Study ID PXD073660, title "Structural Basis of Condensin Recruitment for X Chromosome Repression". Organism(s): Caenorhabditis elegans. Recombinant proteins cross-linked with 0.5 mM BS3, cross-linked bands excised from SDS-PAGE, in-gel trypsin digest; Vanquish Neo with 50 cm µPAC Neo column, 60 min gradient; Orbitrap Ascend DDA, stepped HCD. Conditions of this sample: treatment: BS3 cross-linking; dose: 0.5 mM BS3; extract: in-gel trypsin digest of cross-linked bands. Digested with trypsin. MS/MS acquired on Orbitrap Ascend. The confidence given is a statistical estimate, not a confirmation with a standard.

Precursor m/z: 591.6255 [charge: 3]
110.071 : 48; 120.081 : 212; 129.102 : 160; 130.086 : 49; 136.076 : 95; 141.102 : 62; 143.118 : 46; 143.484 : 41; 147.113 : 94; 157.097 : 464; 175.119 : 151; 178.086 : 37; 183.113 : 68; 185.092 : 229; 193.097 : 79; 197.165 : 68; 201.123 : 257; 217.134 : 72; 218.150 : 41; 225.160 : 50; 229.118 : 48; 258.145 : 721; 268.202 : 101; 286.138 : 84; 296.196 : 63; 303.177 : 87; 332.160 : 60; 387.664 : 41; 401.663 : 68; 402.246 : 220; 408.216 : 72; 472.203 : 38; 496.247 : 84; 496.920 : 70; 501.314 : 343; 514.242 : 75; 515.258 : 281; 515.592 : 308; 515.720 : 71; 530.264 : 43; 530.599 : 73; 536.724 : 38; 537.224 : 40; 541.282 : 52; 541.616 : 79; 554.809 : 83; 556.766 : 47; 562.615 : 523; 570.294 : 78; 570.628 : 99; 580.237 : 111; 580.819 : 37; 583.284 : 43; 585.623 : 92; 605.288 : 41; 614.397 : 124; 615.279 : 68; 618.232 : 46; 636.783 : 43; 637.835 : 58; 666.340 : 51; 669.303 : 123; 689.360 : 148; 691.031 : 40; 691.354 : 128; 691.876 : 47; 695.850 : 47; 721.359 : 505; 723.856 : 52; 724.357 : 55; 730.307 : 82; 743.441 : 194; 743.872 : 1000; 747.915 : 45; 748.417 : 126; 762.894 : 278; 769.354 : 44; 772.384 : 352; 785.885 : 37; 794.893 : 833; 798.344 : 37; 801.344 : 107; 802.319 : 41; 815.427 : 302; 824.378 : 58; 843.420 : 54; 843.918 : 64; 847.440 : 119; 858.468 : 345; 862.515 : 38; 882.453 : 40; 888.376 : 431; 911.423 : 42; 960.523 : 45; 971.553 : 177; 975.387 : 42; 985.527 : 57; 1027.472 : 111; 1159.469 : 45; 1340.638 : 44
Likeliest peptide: SPFGM(ox)EHLDEIVVQR
Assignment confidence: 99%
Other contenders: none
Modified residues: oxidation on M5
Chemical formula: C77H121N21O25S
Theoretical neutral mass: 1771.8563 Da
Precursor mass error: -0.9 ppm
Bond coverage: 12 of 14
Organism: Caenorhabditis elegans
Precursor neutral mass: 1771.855 Da
Termini: one end was not made by the enzyme
Assignments: 175.119: y1, 303.177: y2, 402.246: y3, 501.314: y4, 614.397: y5, 743.441: y6, 858.468: y7, 971.553: y8, 554.809: y9^2, 721.359: y12^2, 794.893: y13^2, 530.264: y13^3, 843.420: y14^2, 562.615: y14^3, 185.092: b2, 332.160: b3, 802.319: b7, 401.663: b7^2, 515.720: b9^2, 1159.469: b10, 580.237: b10^2, 636.783: b11^2, 689.360: y12-64^2, 762.894: y13-64^2, 785.885: y13-18^2, 157.097: a2, 570.294: prec-64^3, 585.623: prec-18^3, 110.071: imm. H, 120.081: imm. F, 530.599: y13^3 isotope, 570.628: prec-64^3 isotope, 843.918: y14^2 isotope